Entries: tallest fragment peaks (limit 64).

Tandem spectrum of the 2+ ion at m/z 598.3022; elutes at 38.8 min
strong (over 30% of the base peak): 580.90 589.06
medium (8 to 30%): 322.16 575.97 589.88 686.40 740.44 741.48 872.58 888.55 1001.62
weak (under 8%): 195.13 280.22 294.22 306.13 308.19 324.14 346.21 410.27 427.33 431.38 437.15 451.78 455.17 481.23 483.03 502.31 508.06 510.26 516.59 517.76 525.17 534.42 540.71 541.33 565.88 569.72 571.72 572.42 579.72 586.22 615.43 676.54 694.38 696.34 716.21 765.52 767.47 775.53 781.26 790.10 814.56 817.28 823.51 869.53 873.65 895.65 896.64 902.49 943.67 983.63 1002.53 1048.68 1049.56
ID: GHEWALAHFK, very strong
Mods: none
Chemical formula: C57H78N16O13
Mass error: -3.0 ppm
Bond coverage: 8 of 9
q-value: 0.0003
Marked peaks: {"195.13": "b2", "294.22": "y2", "306.13": "b3-H2O", "324.14": "b3", "431.38": "y3", "502.31": "y4", "510.26": "b4", "589.06": "precursor-H2O²⁺", "615.43": "y5", "686.40": "y6", "694.38": "b6", "765.52": "b7", "872.58": "y7", "873.65": "y7 M+1", "902.49": "b8", "983.63": "y8-H2O", "1001.62": "y8", "1002.53": "y8 M+1", "1049.56": "b9"}

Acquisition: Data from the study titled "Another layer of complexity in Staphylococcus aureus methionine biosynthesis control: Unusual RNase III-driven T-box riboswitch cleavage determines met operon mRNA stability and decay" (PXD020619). The sample was taken from Staphylococcus aureus subsp. aureus str. Newman. The sample: strain: Newman; material: cells; medium: chemically defined medium without methionine; treatment: methionine addition after methionine deprivation; dose: 10 mM methionine; time: 60 min after methionine addition; method: Orbitrap Elite, label-free. Peptides were produced with trypsin as the protease. The peptide ions were fragmented by CID. Low-resolution MS/MS; allow 0.5 m/z on fragment masses.